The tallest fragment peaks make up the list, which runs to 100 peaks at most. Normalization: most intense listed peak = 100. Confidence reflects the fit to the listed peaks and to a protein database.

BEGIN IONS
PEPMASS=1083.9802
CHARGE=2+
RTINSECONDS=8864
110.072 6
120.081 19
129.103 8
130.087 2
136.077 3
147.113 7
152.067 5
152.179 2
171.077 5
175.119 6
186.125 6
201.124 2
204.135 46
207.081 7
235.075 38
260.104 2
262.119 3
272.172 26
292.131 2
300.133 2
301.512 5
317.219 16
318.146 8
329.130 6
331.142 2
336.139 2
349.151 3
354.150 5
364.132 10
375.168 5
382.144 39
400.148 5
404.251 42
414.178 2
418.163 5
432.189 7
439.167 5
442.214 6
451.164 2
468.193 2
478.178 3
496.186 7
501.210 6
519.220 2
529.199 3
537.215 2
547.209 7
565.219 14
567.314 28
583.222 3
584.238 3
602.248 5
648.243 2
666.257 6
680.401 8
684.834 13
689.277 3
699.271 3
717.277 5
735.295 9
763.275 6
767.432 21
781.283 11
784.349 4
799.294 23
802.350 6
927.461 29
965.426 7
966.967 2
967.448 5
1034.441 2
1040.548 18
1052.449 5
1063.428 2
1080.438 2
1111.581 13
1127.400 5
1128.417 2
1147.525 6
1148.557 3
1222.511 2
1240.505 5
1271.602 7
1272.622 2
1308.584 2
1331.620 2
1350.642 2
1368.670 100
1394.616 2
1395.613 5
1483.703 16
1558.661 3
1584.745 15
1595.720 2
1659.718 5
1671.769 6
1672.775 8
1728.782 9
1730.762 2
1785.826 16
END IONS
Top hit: M[+15.9949]SFGGSTDPC[+57.0215]ALC[+57.0215]SLYSIGK [0.99]
Modified residues: oxidation on M1, carbamidomethylation on C10 and carbamidomethylation on C13
Calculated monoisotopic mass: 2165.9432 Da
Intensity explained: 78%
Bonds covered: 18 of 19
Protein match: Macrophage migration inhibitory factor (MIF, Q02960)
Residues: 48-67
Termini: one end was not made by the enzyme
Order not fixed by the main ion series: M1-S2
Labelled peaks: imm F at 120.08, y1-H2O+ at 129.10, y1-NH3+ at 130.09, imm Y at 136.08, y1+ at 147.11, b2-CH4SO+ at 171.08, y2-H2O+ at 186.13, internal-SL at 201.12, y2+ at 204.14, a2+ at 207.08, b2+ at 235.08, internal-FGG at 262.12, internal-SFG at 292.13, y3+ at 317.22, b3-CH4SO+ at 318.15, internal-PC[+57.0215]A at 329.13, internal-SFGG at 349.15, a3+ at 354.15, b3-H2O+ at 364.13, b4-CH4SO+ at 375.17, b3+ at 382.14, y4+ at 404.25, b5-CH4SO+ at 432.19, b4+ at 439.17, internal-PC[+57.0215]AL at 442.21, a5+ at 468.19, b5-H2O+ at 478.18, b5+ at 496.19, b6-CH4SO+ at 519.22, y5+ at 567.31, b6+ at 583.22, internal-PC[+57.0215]ALC[+57.0215] at 602.25, b7-H2O+ at 666.26, y6+ at 680.40, y12++ at 684.83, internal-PC[+57.0215]ALC[+57.0215]S at 689.28, b8-CH4SO+ at 735.30, y7+ at 767.43, b8-H2O+ at 781.28, b8+ at 799.29, y8+ at 927.46, y9+ at 1040.55, y10+ at 1111.58, b11+ at 1127.40, b12+ at 1240.51, y11+ at 1271.60, y12-H2O+ at 1350.64, y12+ at 1368.67, y13+ at 1483.70, y14+ at 1584.75, y15+ at 1671.77, y15+ M+1 at 1672.78, y16+ at 1728.78, y17+ at 1785.83

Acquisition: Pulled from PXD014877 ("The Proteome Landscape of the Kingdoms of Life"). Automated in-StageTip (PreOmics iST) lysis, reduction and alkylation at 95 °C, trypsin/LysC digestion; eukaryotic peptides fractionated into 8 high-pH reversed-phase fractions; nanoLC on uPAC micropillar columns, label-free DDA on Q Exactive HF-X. Recorded for this sample: organism: Gallus gallus; fraction: high-pH fraction 7. Protease: trypsin. Dissociation method: HCD.